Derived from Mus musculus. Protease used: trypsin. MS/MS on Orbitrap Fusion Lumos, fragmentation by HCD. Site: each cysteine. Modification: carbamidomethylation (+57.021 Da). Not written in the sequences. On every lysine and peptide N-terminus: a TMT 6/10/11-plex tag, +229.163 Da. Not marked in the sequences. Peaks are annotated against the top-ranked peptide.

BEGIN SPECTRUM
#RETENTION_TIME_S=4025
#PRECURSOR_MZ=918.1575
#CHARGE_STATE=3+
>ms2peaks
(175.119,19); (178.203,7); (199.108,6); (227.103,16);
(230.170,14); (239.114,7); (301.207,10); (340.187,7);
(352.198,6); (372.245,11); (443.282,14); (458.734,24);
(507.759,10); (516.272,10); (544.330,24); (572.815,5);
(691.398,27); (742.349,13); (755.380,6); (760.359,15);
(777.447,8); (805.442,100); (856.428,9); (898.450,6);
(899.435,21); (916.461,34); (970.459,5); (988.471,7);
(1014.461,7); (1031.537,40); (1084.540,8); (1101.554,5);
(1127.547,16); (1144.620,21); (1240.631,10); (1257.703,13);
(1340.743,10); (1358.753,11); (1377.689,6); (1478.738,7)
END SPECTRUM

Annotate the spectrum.
175.12 y1 +R; 916.46 y8; 458.73 y8^2; 301.21 b1 +A; 372.25 b2 +A; 443.28 b3 +A; 544.33 b4 +T; 691.40 b5 +F; 805.44 b6 +N; 1031.54 b8 +PE; 1144.62 b9 +L; 1257.70 b10 +I; 1358.75 b11 +T; 755.38 y6-NH3; 898.45 y8-H2O; 899.44 y8-NH3; 1014.46 y9-NH3; 1127.55 y10-NH3; 1240.63 y11-NH3; 1377.69 y12-NH3; 1478.74 y13-NH3; 1340.74 b11-H2O; 777.45 a6; 199.11 internal-PE-CO; 227.10 internal-PE; 239.11 internal-TH; 340.19 internal-PEL; 352.20 internal-ITH; 230.17 tag ion

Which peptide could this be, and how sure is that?
1. AAATFNPELITHILDGSPENTRR	0.99

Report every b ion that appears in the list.
b1, b2, b3, b4, b5, b6, b8, b9, b10 and b11.